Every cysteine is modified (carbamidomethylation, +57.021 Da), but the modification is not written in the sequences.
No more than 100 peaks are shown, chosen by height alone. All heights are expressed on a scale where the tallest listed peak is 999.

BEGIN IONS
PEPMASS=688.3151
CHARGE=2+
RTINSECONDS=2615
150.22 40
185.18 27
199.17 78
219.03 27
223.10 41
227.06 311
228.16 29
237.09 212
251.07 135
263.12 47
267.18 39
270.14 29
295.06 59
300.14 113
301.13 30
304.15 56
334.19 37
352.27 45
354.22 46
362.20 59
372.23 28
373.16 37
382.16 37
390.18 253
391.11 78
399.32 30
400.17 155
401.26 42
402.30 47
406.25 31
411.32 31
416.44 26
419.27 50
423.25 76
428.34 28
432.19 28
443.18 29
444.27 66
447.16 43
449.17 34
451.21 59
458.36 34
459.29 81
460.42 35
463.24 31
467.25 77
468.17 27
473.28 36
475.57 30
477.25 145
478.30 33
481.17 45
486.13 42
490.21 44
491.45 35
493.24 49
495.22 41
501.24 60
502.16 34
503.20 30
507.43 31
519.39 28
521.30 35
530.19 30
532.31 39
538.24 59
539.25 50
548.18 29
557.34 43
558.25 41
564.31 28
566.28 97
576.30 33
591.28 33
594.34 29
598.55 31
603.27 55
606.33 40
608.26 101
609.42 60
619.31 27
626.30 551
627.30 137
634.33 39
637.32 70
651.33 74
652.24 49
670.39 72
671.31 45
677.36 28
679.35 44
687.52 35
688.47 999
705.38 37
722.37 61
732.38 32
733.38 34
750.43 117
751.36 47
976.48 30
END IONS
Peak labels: 626.30 [y5+], 237.09 [y2+], 400.17 [y3+], 627.30 [y5+ isotope], 750.43 [b7+], 300.14 [b3+], 608.26 [y5-H2O+], 566.28 [a5+], 651.33 [b6+], 722.37 [a7+], 419.27 [a4+], 751.36 [b7+ isotope], 447.16 [b4+], 401.26 [y3+ isotope], 150.22 [y1+], 382.16 [y3-H2O+], 576.30 [b5-H2O+], 732.38 [b7-H2O+], 976.48 [b9+], 594.34 [b5+], 185.18 [b2+]
Putative peptide: LADFFGVPEYSM
Est. probability: 99%
Modified residues: none
Calculated mass: 1374.6166 Da
Precursor error: -0.7 ppm
Bonds covered: 9 of 11
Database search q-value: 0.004
Precursor neutral mass: 1374.616 Da

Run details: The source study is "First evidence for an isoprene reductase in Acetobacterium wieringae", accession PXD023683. Recorded for this sample: organism: enrichment culture (Acetobacterium wieringae and Comamonas sp.); material: cells; medium: H2/bicarbonate minimal medium; treatment: isoprene; time: 10 days. Protein digestion was performed with trypsin. Setup: Orbitrap Fusion Lumos, HCD. Expect fragment mass errors of up to 0.5 m/z.